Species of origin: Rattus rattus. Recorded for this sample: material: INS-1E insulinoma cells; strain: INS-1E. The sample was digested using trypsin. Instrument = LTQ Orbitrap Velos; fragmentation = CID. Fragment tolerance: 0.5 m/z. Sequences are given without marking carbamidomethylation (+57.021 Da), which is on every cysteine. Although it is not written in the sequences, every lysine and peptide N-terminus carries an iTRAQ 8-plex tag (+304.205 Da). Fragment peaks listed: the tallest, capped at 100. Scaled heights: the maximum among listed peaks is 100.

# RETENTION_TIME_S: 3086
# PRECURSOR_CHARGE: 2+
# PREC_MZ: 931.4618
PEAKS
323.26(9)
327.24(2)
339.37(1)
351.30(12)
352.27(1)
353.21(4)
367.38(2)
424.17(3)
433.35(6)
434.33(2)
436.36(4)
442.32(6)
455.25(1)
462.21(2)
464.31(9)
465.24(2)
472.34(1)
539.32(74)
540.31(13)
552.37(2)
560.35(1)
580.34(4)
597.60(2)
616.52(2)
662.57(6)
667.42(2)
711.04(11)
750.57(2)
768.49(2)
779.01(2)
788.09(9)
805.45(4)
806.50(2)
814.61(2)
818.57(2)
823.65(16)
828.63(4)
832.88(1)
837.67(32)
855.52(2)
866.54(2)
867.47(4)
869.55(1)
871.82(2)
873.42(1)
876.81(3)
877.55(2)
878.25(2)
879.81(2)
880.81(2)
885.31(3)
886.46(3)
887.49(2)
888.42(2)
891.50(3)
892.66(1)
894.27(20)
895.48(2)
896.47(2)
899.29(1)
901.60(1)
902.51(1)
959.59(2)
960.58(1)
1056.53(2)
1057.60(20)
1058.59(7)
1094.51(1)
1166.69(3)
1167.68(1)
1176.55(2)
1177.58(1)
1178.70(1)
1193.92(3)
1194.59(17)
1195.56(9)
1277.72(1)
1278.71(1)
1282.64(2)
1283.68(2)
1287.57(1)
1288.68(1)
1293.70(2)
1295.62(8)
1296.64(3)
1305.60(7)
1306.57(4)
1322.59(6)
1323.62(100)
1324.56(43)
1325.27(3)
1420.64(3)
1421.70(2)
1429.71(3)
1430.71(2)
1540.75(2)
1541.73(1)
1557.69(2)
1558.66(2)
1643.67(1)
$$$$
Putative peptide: QFSTSSDHEPPGVLG 99%
Monoisotopic mass: 1860.9161 Da
Precursor mass error: -3.8 ppm
Backbone bonds with an ion: 10 of 14
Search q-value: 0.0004
Observed mass: 1860.909 Da
Residues whose order the peaks leave open: T4-D7, P11-G12
Labelled peaks: 433.35 is b1, 434.33 is b1 13C, 442.32 is y5, 539.32 is y6, 540.31 is y6 13C, 552.37 is a2, 580.34 is b2, 667.42 is b3, 711.04 is b10++, 788.09 is b12++, 805.45 is y8, 806.50 is y8 13C, 837.67 is b13++, 894.27 is b14++, 1057.60 is b7, 1058.59 is b7 13C, 1166.69 is a8, 1194.59 is b8, 1195.56 is y12, 1282.64 is y13, 1283.68 is y13 13C, 1295.62 is a9, 1305.60 is b9-H2O, 1323.62 is b9, 1324.56 is b9 13C, 1420.64 is b10, 1421.70 is b10 13C, 1429.71 is y14, 1430.71 is y14 13C, 1557.69 is b12-NH3, 1558.66 is b12-NH3 13C